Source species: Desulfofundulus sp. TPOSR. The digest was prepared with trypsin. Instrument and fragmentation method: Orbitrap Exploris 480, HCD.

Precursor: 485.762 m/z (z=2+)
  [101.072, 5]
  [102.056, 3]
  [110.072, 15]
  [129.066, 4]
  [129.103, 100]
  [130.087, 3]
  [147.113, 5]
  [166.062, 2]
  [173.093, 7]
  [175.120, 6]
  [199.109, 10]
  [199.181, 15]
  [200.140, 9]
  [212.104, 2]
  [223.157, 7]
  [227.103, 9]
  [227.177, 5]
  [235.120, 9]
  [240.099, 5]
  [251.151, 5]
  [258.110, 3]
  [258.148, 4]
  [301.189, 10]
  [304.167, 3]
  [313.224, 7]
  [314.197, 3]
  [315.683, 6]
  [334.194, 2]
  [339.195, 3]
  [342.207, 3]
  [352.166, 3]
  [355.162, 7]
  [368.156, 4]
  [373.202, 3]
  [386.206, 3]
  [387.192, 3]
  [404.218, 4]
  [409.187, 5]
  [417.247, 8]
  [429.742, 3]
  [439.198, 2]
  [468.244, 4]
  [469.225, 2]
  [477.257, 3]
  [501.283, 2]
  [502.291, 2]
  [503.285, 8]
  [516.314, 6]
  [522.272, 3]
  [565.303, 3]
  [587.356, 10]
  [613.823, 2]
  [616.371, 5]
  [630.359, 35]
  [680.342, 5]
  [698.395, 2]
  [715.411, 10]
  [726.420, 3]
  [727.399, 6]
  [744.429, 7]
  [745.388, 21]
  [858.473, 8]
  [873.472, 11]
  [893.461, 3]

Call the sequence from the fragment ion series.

The precursor appears at m/z 485.762 with charge 2+; its neutral mass is 969.509 Da.

y series from the C-terminal end, starting value H2O + H+ (19.018):
y1 147.113: +128.095 = K
y3 404.218: +257.105 = possibly A + W, or E + Q
y4 503.285: +99.067 = V
y5 616.371: +113.086 = L/I
y6 744.429: +128.058 = Q
y7 873.472: +129.043 = E
Intact peptide (MH+) less the final y ion: 97.04 = P

b ions: N-terminus first, starting mass one proton (1.007):
b2 227.103: +226.096 = possibly E + P
b3 355.162: +128.059 = Q
b4 468.244: +113.082 = L/I

These steps get as far as PEQLV<257.105>K, leaving the gaps open. Mass does not tell L from I, so L stands for either.

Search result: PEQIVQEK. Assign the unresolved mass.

The gap of 257.105 is QE, calculated 257.101.
The whole peptide comes to 969.513 Da, against 969.509 measured.

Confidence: 90%
Ions assigned: y1 = 147.11, y3 = 404.22, y4 = 503.29, y5 = 616.37, y6 = 744.43, y7 = 873.47, b2 = 227.10, b3 = 355.16, b4 = 468.24, y1-H2O = 129.10, y1-NH3 = 130.09, y2-H2O = 258.15, y3-H2O = 386.21, y3-NH3 = 387.19, y6-H2O = 726.42, y6-NH3 = 727.40, a2 = 199.11, p-NH3^2 = 477.26, immonium Q = 101.07, immonium E = 102.06